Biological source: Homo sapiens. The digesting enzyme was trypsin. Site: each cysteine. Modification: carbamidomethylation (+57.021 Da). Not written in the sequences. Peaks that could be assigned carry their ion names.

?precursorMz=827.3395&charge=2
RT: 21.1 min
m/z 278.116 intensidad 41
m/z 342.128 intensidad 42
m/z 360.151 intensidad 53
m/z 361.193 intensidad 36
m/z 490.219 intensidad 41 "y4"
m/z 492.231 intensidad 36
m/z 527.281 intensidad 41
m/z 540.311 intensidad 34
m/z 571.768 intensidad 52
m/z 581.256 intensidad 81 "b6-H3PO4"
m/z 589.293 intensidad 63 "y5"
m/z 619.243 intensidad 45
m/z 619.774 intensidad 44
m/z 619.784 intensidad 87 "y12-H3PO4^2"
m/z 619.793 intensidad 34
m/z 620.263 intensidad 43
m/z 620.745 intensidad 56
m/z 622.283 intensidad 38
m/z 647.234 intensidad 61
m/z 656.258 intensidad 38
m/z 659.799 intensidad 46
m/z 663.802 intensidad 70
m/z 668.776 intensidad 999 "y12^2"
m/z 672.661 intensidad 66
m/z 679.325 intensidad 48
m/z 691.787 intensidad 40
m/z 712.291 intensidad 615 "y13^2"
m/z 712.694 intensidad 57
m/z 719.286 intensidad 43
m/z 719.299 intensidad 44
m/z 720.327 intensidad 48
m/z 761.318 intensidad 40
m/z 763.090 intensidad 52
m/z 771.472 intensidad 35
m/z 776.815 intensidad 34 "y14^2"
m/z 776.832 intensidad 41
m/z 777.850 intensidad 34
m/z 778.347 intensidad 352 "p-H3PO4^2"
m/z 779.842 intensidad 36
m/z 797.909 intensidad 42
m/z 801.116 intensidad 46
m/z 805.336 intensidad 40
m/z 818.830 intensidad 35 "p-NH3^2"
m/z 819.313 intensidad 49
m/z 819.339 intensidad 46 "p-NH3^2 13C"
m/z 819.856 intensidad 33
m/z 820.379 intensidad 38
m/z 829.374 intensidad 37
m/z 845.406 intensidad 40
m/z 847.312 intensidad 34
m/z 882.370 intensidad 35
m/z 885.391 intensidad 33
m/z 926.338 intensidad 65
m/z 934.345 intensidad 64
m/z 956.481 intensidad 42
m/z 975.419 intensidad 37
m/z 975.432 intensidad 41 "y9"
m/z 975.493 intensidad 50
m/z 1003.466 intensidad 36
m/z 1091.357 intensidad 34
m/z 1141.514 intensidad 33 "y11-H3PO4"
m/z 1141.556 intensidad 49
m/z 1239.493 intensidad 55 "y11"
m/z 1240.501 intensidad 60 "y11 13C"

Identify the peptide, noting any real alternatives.
1. TESPPS(ph)PSSDVEDAR (probable)